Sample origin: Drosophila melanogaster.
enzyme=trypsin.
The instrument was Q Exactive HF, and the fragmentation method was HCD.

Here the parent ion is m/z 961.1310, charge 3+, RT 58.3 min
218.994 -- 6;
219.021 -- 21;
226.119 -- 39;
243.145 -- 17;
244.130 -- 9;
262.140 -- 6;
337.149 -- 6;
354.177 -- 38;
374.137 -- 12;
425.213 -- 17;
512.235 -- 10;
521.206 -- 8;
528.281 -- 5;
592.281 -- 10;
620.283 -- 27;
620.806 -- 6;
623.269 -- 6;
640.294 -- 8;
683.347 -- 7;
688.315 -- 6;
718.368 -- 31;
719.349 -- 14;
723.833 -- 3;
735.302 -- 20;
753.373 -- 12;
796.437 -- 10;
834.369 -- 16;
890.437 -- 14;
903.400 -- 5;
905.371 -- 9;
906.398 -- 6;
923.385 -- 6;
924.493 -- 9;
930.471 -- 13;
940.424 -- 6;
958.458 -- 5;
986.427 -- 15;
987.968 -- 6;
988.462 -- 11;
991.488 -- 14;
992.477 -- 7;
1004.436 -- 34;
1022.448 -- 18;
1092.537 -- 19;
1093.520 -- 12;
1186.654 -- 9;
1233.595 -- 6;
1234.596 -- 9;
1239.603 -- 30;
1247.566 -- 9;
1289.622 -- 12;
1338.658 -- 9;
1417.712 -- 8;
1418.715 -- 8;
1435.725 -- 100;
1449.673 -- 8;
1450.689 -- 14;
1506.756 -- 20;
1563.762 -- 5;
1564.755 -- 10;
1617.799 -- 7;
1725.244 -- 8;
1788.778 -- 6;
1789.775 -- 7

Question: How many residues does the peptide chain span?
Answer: 25 amino acid residues.

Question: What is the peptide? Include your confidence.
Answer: VPEM(ox)FVDSTPQQAPVFTTHLQSYDK (confidence 95%)

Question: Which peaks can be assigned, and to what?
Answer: int PQ 226.12 | y2-18 244.13 | y2 262.14 | int PQQ 354.18 | int PEM(ox) 374.14 | int PQQA 425.21 | y4 512.24 | int PEM(ox)F 521.21 | a5 592.28 | b5 620.28 | y5-17 623.27 | y5 640.29 | int PVFTTH 683.35 | y12(2+) 718.37 | b6 719.35 | int PEM(ox)FVD 735.30 | y6 753.37 | b7 834.37 | y7 890.44 | b8-18 903.40 | y16(2+) 930.47 | b9-64 958.46 | y8 991.49 | b9-18 1004.44 | b9 1022.45 | y9 1092.54 | y10 1239.60 | b11 1247.57 | y11 1338.66 | y12-18 1417.71 | y12-17 1418.72 | y12 1435.73 | y13 1506.76 | y14-17 1617.80

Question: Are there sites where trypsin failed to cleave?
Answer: None.